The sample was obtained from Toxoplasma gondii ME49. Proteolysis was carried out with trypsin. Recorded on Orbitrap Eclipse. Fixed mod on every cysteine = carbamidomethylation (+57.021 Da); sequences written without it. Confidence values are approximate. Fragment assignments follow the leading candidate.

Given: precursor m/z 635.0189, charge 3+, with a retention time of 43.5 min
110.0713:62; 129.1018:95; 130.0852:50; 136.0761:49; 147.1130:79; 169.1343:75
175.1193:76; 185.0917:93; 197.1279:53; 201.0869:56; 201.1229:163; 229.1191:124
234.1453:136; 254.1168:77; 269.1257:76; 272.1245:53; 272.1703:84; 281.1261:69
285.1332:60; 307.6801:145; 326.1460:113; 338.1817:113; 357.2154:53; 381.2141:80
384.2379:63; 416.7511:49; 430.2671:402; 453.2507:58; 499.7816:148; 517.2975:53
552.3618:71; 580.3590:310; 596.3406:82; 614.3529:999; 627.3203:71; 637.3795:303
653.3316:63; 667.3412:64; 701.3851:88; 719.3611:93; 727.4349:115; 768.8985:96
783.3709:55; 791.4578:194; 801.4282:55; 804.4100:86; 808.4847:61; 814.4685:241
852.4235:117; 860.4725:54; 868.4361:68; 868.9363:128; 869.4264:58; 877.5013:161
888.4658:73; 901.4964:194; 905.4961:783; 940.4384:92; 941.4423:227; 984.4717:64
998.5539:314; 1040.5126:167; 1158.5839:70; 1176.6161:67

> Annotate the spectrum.
147.11,y1 +K
234.15,y2 +S
430.27,y4 +PV
517.30,y5 +S
614.35,y6 +P
307.68,y6 2+
727.43,y7 +I
814.47,y8 +S
901.50,y9 +S
998.55,y10 +P
499.78,y10 2+
384.24,b3 +VRQ
580.36,b5 +PV
637.38,b6 +G
791.46,b8 +PG
905.50,b9 +N
453.25,b9 2+
1176.62,b12 +PSS
129.10,y1-H2O
130.09,y1-NH3
596.34,y6-H2O
888.47,b9-NH3
552.36,a5
877.50,a9
169.13,int. PV-CO
185.09,int. PS
197.13,int. PV
201.12,int. SI
269.13,int. PGN
272.12,int. PSS
326.15,int. GPGN
381.21,int. PSPV

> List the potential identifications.
VRQPVGPGNPSSIPSPVSK
Match probability: 99%
Other possibilities: n/a